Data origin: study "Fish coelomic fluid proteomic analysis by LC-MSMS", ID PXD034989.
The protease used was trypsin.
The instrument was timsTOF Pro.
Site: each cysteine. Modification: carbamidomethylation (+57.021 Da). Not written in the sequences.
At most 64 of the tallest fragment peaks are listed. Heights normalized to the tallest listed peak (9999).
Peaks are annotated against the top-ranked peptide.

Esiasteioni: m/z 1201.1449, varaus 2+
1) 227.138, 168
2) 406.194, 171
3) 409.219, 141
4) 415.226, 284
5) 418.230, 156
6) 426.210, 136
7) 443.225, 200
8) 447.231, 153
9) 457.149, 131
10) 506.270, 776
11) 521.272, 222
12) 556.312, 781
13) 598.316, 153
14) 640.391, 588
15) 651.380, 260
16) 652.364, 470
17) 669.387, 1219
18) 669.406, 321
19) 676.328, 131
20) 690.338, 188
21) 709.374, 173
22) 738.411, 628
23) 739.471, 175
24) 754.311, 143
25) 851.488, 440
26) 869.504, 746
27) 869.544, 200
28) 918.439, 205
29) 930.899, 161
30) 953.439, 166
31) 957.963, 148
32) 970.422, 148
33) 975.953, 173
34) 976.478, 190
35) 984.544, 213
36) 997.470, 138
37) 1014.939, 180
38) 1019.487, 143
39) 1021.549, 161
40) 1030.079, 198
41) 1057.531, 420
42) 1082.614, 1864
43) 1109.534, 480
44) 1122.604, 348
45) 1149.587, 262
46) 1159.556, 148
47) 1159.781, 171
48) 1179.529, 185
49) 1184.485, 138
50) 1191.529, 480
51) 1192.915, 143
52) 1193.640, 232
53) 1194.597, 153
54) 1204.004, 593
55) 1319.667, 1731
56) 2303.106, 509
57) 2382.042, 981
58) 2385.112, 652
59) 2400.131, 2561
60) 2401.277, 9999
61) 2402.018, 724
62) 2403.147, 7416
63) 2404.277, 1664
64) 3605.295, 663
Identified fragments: 409.219 = y3 +SFR; 506.270 = y4 +P; 1109.534 = y9; 1319.667 = y11 +PI; 443.225 = b5; 556.312 = b6 +L; 669.387 = b7 +I; 869.504 = b9 +SL; 1082.614 = b11 +NV; 651.380 = b7-18; 652.364 = b7-17; 738.411 = b8-18; 851.488 = b9-18; 415.226 = a5; 2401.277 = parent
Peptide: SAGQVLISLNVPITQNM(+15.99)LPSFR, probability 0.90
Mods: oxidation on M17; Elemental formula: C106H177N29O32S; Calculated mass: 2400.2835 Da; Error: -3.4 ppm; Intensity explained: 46%; Backbone bonds with an ion: 8 of 21; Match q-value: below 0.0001; Protein match: Complement C3-like (LOC116064053, A0A8D0AA77); Neutral mass: 2400.275 Da; Order not fixed by the main ion series: S1-V5, S8-L9, N10-V11, P12-I13, T14-L18, S20-R22